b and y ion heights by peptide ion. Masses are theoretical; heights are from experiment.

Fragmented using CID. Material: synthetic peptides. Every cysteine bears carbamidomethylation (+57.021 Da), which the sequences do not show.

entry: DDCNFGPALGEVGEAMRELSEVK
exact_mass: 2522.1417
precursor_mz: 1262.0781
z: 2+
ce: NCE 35
moz: [375.224,391.092,462.256,505.135,575.340,652.203,674.350,704.383,709.225,767.383,806.277,859.443,860.484,877.315,907.969,910.391,936.480,990.399,991.524,1031.454,1047.420,1062.561,1067.036,1074.970,1139.491,1176.463,1189.025,1191.604,1248.625,1275.531,1332.552,1347.694,1461.595,1476.736,1532.632,1533.758,1646.842,1663.673,1717.879,1814.932,1819.774,1871.953,1948.816]
abundance: [1,2,10,4,10,14,10,7,4,4,2,9,36,6,23,4,67,10,19,8,5,50,13,13,30,7,7,11,33,4,3,56,4,14,3,100,31,2,5,24,7,26,10]
annotation: ["y3+","b3+","y4+","b4+","y5+","b5+","y12++","y6+","b6+","y14++","b7+","y16++","y7+","b8+","y17++","b17++","y18++","b9+","y8+","b19++","b10+","y9+","y20++","b20++","b21++","b11+","b22++","y10+","y11+","b12+","b13+","y12+","b14+","y13+","b15+","y14+","y15+","b16+","y16+","y17+","b17+","y18+","b18+"]

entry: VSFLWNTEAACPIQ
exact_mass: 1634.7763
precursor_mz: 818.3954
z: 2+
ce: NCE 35
moz: [260.160,334.176,357.213,447.260,517.244,588.281,633.340,659.318,747.382,788.361,848.430,889.408,977.473,1003.451,1048.510,1119.547,1189.531,1279.578,1302.615,1376.630,1489.714]
abundance: [2,1,62,4,72,17,18,70,12,27,5,16,46,34,17,58,17,100,5,4,34]
annotation: ["y2+","b3+","y3+","b4+","y4+","y5+","b5+","y6+","b6+","y7+","b7+","y8+","b8+","y9+","b9+","b10+","y10+","b11+","y11+","b12+","b13+"]

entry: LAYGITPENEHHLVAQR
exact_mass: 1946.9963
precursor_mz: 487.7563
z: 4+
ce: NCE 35
moz: [152.092,175.119,185.128,237.145,287.500,293.687,303.178,330.514,348.192,362.217,368.528,374.215,405.213,411.543,443.893,473.283,477.576,492.581,495.267,515.271,518.297,549.283,552.289,586.367,588.632,612.311,613.296,616.810,619.345,665.337,681.826,715.860,716.398,723.426,738.367,772.402,800.913,845.440,860.485,887.450,959.483,989.528]
abundance: [1,1,47,1,2,1,6,1,6,2,2,3,9,5,59,5,35,1,1,22,11,1,7,2,3,51,24,5,3,100,3,59,59,1,1,8,16,1,1,1,1,1]
annotation: ["y2++","y1+","b2+","y4++","y7+++","y5++","y2+","y8+++","b3+","y6++","y9+++","y3+","b4+","y10+++","y11+++","y4+","y12+++","b13+++","y8++","y13+++","b5+","b15+++","y9++","y5+","y15+++","y16+++","b11++","y10++","b6+","y11++","b12++","y12++","b7+","y6+","b13++","y13++","y14++","b8+","y7+","b16++","b9+","y8+"]

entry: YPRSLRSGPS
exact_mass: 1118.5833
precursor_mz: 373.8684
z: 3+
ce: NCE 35
moz: [106.050,203.103,209.116,252.632,260.124,261.123,309.174,347.156,352.190,387.224,417.224,430.241,430.741,459.251,478.767,503.257,504.257,616.341,617.341,703.373]
abundance: [1,3,1,1,1,1,1,4,1,8,1,8,8,100,96,4,1,1,1,1]
annotation: ["y1+","y2+","b3++","b4++","y3+","b2+","b5++","y4+","y7++","b6++","b3+","y8++","b7++","b8++","y9++","y5+","b4+","y6+","b5+","y7+"]

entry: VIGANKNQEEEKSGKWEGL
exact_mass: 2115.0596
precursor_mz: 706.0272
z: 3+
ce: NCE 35
moz: [213.160,270.181,318.166,341.218,345.184,349.203,413.233,452.748,455.261,504.245,517.269,542.275,581.791,632.340,646.312,670.844,689.362,697.399,710.341,767.363,776.394,806.918,825.458,831.410,888.432,899.958,904.489,923.950,952.461,954.500,964.479,992.990,1009.003,1033.531,1083.543,1162.574,1212.585,1291.616,1340.680,1419.675,1427.713,1533.718]
abundance: [2,1,1,1,1,1,1,3,1,2,9,1,3,4,2,3,6,5,3,6,13,6,1,5,11,4,4,2,100,4,5,2,2,2,3,1,3,1,1,1,1,1]
annotation: ["b2+","b3+","y3+","b4+","y6++","b7++","b8++","y8++","b5+","y4+","y9++","b10++","y10++","y5+","y11++","b12++","y6+","b7+","y12++","y13++","y7+","b15++","b8+","y14++","y15++","b16++","y8+","y16++","y17++","b9+","b17++","b18++","y18++","y9+","b10+","y10+","b11+","y11+","b12+","y12+","b13+","y13+"]

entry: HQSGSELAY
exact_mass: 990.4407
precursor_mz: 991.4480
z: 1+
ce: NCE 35
moz: [353.157,366.202,410.178,495.245,497.210,582.277,626.253,639.298,726.330,739.337,810.374,854.389]
abundance: [3,1,2,1,3,1,16,1,7,46,100,12]
annotation: ["b3+","y3+","b4+","y4+","b5+","y5+","b6+","y6+","y7+","b7+","b8+","y8+"]

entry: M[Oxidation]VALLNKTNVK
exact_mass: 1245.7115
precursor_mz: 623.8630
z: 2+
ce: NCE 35
moz: [246.181,247.111,295.187,318.148,352.208,360.224,431.232,444.255,461.272,465.293,500.811,544.316,550.345,550.810,589.367,658.359,703.410,786.454,816.494,887.502,929.578,1000.615,1001.545,1099.683,1100.613]
abundance: [12,32,3,64,4,24,45,17,29,25,93,53,25,25,42,5,75,13,100,13,64,88,60,35,70]
annotation: ["y2+","b2+","y5++","b3+","y6++","y3+","b4+","b8++","y4+","y8++","y9++","b5+","y10++","b10++","y5+","b6+","y6+","b7+","y7+","b8+","y8+","y9+","b9+","y10+","b10+"]

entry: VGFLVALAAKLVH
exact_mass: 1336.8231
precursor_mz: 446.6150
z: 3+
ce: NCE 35
moz: [156.077,157.097,184.618,255.145,284.184,304.166,319.703,368.229,376.245,411.763,417.250,461.298,496.324,516.318,517.840,567.361,587.355,591.374,591.884,619.885,638.398,700.439,751.482,771.476,822.520,842.513,921.588,970.608,1083.693]
abundance: [2,5,1,1,1,5,2,20,3,10,5,31,1,2,38,1,1,47,35,100,1,1,1,1,1,1,1,1,1]
annotation: ["y1+","b2+","y3++","y2+","y5++","b3+","y6++","y3+","y7++","y8++","b4+","y9++","y4+","b5+","y10++","y5+","b6+","y11++","b12++","y12++","y6+","b7+","y7+","b8+","y8+","b9+","y9+","b10+","b11+"]